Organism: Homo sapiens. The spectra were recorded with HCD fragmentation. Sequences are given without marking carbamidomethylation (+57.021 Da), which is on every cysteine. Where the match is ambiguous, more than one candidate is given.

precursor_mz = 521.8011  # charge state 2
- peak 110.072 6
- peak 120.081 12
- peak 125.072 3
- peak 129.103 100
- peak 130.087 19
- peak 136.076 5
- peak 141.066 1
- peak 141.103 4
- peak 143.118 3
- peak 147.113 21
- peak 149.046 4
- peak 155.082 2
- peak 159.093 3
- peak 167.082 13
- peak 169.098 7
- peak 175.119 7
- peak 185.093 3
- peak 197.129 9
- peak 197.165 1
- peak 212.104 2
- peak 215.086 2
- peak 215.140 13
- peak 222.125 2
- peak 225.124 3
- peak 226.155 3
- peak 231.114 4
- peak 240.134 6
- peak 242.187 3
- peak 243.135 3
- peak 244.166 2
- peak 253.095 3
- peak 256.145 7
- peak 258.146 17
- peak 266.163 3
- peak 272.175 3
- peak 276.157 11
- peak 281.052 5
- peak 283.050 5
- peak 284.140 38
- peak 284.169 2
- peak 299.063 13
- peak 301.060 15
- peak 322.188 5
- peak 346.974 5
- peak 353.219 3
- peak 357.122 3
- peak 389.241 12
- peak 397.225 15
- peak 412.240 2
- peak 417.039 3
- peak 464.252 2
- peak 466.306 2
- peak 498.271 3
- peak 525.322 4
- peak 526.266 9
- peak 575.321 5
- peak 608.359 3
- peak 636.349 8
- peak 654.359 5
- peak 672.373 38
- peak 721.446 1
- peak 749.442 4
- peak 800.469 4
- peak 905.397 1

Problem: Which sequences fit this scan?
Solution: ELKPWIEK
Est. probability: 0.99
Runners-up: none in contention

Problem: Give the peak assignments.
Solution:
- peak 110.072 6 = ?
- peak 120.081 12 = ?
- peak 125.072 3 = ?
- peak 129.103 100 = y1-H2O+
- peak 130.087 19 = y1-NH3+
- peak 136.076 5 = ?
- peak 141.066 1 = ?
- peak 141.103 4 = ?
- peak 143.118 3 = ?
- peak 147.113 21 = y1+
- peak 149.046 4 = ?
- peak 155.082 2 = ?
- peak 159.093 3 = imm W
- peak 167.082 13 = ?
- peak 169.098 7 = ?
- peak 175.119 7 = ?
- peak 185.093 3 = ?
- peak 197.129 9 = ?
- peak 197.165 1 = ?
- peak 212.104 2 = ?
- peak 215.086 2 = ?
- peak 215.140 13 = a2+
- peak 222.125 2 = ?
- peak 225.124 3 = b2-H2O+
- peak 226.155 3 = ?
- peak 231.114 4 = ?
- peak 240.134 6 = ?
- peak 242.187 3 = ?
- peak 243.135 3 = b2+
- peak 244.166 2 = ?
- peak 253.095 3 = ?
- peak 256.145 7 = ?
- peak 258.146 17 = y2-H2O+
- peak 266.163 3 = ?
- peak 272.175 3 = ?
- peak 276.157 11 = y2+
- peak 281.052 5 = ?
- peak 283.050 5 = ?
- peak 284.140 38 = ?
- peak 284.169 2 = ?
- peak 299.063 13 = ?
- peak 301.060 15 = ?
- peak 322.188 5 = ?
- peak 346.974 5 = ?
- peak 353.219 3 = b3-H2O+
- peak 357.122 3 = ?
- peak 389.241 12 = y3+
- peak 397.225 15 = internal PWI
- peak 412.240 2 = ?
- peak 417.039 3 = ?
- peak 464.252 2 = ?
- peak 466.306 2 = ?
- peak 498.271 3 = ?
- peak 525.322 4 = internal LKPW
- peak 526.266 9 = internal PWIE
- peak 575.321 5 = y4+
- peak 608.359 3 = ?
- peak 636.349 8 = b5-H2O+
- peak 654.359 5 = b5+
- peak 672.373 38 = y5+
- peak 721.446 1 = ?
- peak 749.442 4 = b6-H2O+
- peak 800.469 4 = y6+
- peak 905.397 1 = ?

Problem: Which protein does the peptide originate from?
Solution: U4/U6 small nuclear ribonucleoprotein Prp3 (PRPF3, O43395), residues 10 to 17.

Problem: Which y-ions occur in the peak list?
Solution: y1, y2, y3, y4, y5 and y6.

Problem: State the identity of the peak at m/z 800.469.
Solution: That peak, m/z 800.469, is y6+: the last 6 residues (KPWIEK), charge 1+.